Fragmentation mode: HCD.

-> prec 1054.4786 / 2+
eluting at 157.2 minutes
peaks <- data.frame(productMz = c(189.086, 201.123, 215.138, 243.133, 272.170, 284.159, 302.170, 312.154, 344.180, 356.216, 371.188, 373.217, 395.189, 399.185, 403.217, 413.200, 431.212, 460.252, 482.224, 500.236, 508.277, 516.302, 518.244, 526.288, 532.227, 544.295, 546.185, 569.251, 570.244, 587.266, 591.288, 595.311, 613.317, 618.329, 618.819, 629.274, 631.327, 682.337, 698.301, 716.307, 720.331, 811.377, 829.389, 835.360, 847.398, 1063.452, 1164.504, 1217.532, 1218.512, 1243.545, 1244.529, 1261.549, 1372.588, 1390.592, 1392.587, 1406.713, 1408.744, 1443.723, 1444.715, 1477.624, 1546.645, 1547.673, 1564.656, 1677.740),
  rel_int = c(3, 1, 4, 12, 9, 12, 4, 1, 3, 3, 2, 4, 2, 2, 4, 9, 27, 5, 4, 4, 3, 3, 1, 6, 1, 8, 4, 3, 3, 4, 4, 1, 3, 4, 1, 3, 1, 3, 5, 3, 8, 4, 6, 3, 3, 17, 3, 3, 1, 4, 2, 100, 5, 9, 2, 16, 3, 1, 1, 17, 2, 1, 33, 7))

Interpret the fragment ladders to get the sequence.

The precursor sits at m/z 1054.4786 with charge 2+, so the neutral mass is 2106.943 Da.

y series (read from the C-terminus; start 19.018, water plus a proton):
y2 272.170: +253.152 = tentatively P + R, order unknown
y3 373.217: +101.047 = T
y4 460.252: +87.035 = S
y5 591.288: +131.036 = M
y6 720.331: +129.043 = E
y7 835.360: +115.029 = D
y9 1063.452: +228.092 = tentatively D + L/I, or E + V, or M + P, or N + N, order unknown
y10 1164.504: +101.052 = T
y11 1261.549: +97.045 = P
y12 1390.592: +129.043 = E
y13 1477.624: +87.032 = S
y14 1564.656: +87.032 = S
y15 1677.740: +113.084 = L/I
Last y -> MH+ (whole peptide): 430.21 = a gap of unknown composition

Reading the b ions from the N-terminus, with a proton (1.007) as the start:
b2 189.086: +188.079 = tentatively G + M, or S + T, order unknown
b3 302.170: +113.084 = L/I
b4 431.212: +129.042 = E
b5 544.295: +113.083 = L/I
b6 631.327: +87.032 = S
b8 847.398: +216.071 = tentatively D + T, or E + S, order unknown

Reading, N- to C-terminus: <gap 188.079>LELSSEPT<gap 228.092>DEMST<gap 253.152> (unresolved stretches are given as masses). L is written for L/I.

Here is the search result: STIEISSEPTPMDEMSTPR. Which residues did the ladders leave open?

Gap 188.079 -> ST (188.080)
Gap 228.092 -> PM (228.093)
Gap 253.152 -> PR (253.154)
Its calculated mass is 2106.945 Da, and the precursor gives 2106.943.

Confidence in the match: 99%
Fragment assignments: y11 at 1261.549, y14 at 1564.656, b4 at 431.212, y9 at 1063.452, y13 at 1477.624, b3-H2O at 284.159, IE internal at 243.133, y2 at 272.170, b4-H2O at 413.200, y12 at 1390.592, b5 at 544.295, y6 at 720.331, y15 at 1677.740, b5-H2O at 526.288, b8-H2O at 829.389, y12-H2O at 1372.588, y4 at 460.252, b3 at 302.170, y5 at 591.288, a4 at 403.217, y11-H2O at 1243.545, y3 at 373.217, TI internal at 215.138, IEI internal at 356.216, a5 at 516.302, b6-H2O at 613.317, y10 at 1164.504, b2 at 189.086, TIE internal at 344.180, y7 at 835.360, b8 at 847.398, y14-H2O at 1546.645, y11-NH3 at 1244.529, IS internal at 201.123, b6 at 631.327, y9++ at 532.227